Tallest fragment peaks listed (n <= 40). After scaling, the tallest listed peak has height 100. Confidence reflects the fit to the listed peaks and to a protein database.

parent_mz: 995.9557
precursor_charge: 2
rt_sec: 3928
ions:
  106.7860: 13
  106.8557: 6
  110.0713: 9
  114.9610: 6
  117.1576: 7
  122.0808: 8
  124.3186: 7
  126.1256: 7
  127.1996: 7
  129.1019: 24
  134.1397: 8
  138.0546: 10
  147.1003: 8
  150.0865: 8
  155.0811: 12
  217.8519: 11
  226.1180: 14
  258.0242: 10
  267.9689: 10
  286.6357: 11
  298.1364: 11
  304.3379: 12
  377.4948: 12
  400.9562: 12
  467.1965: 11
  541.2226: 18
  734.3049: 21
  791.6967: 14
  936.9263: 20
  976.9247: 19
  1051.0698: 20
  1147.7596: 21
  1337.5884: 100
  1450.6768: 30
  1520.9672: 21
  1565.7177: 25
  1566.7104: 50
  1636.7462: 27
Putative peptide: GPAEADIDFDIIRNDNDT (90%)
Calculated mass: 1989.8916 Da | Error: +2.6 ppm | Intensity explained: 40% | Residues the ladder does not order: G1-P2, D8-I12, R13-T18
Marked peaks: 155.0811 [b2], 226.1180 [b3], 298.1364 [PAE internal], 541.2226 [b6], 734.3049 [y6], 1337.5884 [y11], 1450.6768 [y12], 1565.7177 [y13], 1636.7462 [y14]

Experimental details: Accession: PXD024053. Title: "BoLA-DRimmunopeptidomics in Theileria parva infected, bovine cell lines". Species: Bos taurus. Data were acquired on peptides that had not been treated with a protease.